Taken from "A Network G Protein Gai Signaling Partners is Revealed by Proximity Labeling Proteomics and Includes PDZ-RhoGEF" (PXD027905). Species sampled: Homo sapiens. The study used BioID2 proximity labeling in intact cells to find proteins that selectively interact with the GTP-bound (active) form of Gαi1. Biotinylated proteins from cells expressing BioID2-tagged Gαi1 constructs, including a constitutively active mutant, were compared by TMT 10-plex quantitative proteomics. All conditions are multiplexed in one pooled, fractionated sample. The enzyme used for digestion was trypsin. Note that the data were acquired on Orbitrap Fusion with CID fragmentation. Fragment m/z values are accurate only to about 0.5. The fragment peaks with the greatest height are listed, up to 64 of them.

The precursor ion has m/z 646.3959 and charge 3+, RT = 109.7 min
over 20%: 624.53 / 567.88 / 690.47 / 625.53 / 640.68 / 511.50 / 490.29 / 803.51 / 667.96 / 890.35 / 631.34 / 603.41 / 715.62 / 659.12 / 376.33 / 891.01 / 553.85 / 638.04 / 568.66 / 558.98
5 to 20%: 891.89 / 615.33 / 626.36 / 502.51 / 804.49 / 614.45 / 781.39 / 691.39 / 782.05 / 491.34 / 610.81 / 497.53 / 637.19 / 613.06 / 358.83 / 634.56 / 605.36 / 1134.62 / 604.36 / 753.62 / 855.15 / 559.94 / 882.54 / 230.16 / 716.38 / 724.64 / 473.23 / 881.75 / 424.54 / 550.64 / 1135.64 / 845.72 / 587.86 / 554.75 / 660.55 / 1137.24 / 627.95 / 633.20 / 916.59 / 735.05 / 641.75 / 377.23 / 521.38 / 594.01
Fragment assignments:
376.33: y1+ +K(+229.16)
490.29: y2+ +N
603.41: y3+ +L
690.47: y4+ +S
803.51: y5+ +I
358.83: b2++ +(+229.16)-K(+229.16)E
511.50: b5++ +MSS
1134.62: b6+ +I
567.88: b6++
624.53: b7++ +I
667.96: b8++ +S
724.64: b9++ +L
781.39: b10++ +N
473.23: y2-NH3+
558.98: b6-H2O++
615.33: b7-H2O++
659.12: b8-H2O++
715.62: b9-H2O++
502.51: y7++ or b5-H2O++
640.68: p-H2O+++
377.23: y1+ 13C
491.34: y2+ 13C
604.36: y3+ 13C
691.39: y4+ 13C
804.49: y5+ 13C
1135.64: b6+ 13C
Best match: (+229.16)-K(+229.16)EMSSIISLNK(+229.16) (almost certain)
Formula: C77[13C]12H156N17[15N]3O24S
Precursor mass error: +1.2 ppm
Cleavages seen: 7 of 10
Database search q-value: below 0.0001
Source protein: Centromere protein F (CENPF, P49454)
Residues: 956-966
Neutral mass: 1936.166 Da
Order taken from the database: K1-E2, M3-S5